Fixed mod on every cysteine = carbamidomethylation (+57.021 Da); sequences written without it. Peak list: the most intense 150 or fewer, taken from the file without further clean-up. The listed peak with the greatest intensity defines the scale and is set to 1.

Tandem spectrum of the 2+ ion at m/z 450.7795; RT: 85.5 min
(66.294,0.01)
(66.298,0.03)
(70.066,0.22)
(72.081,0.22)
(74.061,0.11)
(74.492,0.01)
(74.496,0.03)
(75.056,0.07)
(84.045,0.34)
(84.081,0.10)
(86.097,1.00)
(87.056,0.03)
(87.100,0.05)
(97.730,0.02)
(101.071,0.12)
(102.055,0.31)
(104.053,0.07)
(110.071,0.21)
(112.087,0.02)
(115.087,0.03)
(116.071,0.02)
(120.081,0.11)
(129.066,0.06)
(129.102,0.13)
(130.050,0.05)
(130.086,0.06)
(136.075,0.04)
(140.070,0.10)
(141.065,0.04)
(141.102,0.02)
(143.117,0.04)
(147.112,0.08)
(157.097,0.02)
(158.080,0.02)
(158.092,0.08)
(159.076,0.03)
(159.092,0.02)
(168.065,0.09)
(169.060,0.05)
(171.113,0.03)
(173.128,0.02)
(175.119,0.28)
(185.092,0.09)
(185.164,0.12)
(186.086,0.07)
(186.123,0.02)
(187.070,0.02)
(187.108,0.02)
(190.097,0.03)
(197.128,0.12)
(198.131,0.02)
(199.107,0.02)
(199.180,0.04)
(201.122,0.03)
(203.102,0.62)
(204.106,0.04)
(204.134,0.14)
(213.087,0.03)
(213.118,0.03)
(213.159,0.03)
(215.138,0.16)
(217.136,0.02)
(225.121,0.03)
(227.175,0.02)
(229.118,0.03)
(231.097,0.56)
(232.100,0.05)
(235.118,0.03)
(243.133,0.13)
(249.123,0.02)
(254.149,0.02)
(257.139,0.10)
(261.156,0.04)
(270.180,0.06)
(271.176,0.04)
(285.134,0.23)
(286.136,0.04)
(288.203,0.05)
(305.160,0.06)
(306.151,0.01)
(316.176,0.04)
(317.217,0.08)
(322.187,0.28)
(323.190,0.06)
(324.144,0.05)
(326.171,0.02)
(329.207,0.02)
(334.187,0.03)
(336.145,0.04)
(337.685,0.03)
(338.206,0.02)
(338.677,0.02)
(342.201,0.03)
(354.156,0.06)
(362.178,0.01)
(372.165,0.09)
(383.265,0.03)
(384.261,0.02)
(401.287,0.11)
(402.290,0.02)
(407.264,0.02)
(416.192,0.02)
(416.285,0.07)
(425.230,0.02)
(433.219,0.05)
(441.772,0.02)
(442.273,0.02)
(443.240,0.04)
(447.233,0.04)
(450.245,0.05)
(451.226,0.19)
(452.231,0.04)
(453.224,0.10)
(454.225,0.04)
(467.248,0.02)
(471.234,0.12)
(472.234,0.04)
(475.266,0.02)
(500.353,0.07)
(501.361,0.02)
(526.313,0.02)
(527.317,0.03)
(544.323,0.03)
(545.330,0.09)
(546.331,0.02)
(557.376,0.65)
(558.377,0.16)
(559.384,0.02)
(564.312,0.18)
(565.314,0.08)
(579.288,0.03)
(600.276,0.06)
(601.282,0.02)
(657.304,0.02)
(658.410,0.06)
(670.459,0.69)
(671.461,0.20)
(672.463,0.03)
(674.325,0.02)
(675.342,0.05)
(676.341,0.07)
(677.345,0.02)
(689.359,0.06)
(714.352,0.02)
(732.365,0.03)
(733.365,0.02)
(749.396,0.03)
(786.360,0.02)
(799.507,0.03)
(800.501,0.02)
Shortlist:
* TEIGVLLR, probability 99%
Monoisotopic mass: 899.5440 Da | Share of listed intensity explained: 54% | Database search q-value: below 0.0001 | Order not fixed by the main ion series: none
Assigned peaks: 175.119 y1, 288.203 y2, 401.287 y3, 500.353 y4, 557.376 y5, 670.459 y6, 799.507 y7, 231.097 b2, 158.092 y1-17, 271.176 y2-17, 384.261 y3-17, 213.087 b2-18, 326.171 b3-18, 74.061 a1, 203.102 a2, 441.772 p-18(2+), 129.102 internal GV-28, 143.117 internal IG-28, 157.097 internal GV, 171.113 internal IG, 185.164 internal VL-28, 199.180 internal LL-28, 213.159 internal VL, 215.138 internal EI-28, 225.121 internal EI-18, 227.175 internal LL, 243.133 internal EI, 270.180 internal IGV, 383.265 internal IGVL, 72.081 Imm-V, 84.045 Imm-E-18, 86.097 Imm-L/I, 102.055 Imm-E, 112.087 Imm-R-17, 87.100 Imm-L/I isotope, 204.106 a2 isotope, 232.100 b2 isotope, 402.290 y3 isotope, 442.273 p-18(2+) isotope, 501.361 y4 isotope, 558.377 y5 isotope, 559.384 y5 2nd isotope, 671.461 y6 isotope, 672.463 y6 2nd isotope
Looks chimeric with: HFSVEGQLEFR (3+), giving 285.134 b2, 322.187 y2, 372.165 b3, 451.226 y3, 471.234 b4, 564.312 y4, 600.276 b5, 749.396 y6

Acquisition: The origin of the sample is Mus musculus. Experimental condition: material: whole brain; genotype: microglia-specific Grb2 knockout (Cx3cr1-Cre Grb2 fl/fl); health: hydrocephalus. Peptides were generated by digestion with trypsin. The peptide ions were fragmented by HCD; the mass spectrometer was Q Exactive Plus.